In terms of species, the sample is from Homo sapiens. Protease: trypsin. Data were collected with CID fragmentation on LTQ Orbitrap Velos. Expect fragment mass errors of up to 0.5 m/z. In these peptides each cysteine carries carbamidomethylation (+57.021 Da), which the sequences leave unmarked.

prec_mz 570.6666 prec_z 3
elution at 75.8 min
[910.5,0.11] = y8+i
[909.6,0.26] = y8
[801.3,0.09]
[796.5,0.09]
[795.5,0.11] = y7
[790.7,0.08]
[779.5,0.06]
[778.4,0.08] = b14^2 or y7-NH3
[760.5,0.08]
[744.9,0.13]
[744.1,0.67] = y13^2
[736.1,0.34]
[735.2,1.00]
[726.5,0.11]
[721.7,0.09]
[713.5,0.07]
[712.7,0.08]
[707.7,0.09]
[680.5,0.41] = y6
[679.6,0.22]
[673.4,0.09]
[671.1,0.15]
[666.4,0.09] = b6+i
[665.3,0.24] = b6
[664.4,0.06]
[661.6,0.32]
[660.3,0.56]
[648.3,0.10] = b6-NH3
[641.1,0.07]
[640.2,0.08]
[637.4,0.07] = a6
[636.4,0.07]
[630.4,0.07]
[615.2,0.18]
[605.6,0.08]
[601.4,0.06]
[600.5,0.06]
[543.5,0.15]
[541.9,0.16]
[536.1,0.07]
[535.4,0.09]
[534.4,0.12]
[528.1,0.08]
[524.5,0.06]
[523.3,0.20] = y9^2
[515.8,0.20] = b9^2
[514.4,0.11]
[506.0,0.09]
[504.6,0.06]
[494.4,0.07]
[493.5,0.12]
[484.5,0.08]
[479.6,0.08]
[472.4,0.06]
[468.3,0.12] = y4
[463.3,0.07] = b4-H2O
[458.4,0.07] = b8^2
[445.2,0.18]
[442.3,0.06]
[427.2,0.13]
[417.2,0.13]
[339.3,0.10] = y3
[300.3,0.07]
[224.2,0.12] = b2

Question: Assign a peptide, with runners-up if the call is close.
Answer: SK(+8.01)QEALK(+8.01)NDLVEALK(+8.01)
Confidence in the match: 99%
Other possibilities: none in contention

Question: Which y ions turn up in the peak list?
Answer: y3, y4, y6, y7, y8, y9 and y13.

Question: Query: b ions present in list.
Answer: b2, b6, b8 and b9.

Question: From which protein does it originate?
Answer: F-actin-capping protein subunit beta (CAPZB, P47756), residues 253 to 267.

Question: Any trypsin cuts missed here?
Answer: Zero missed sites.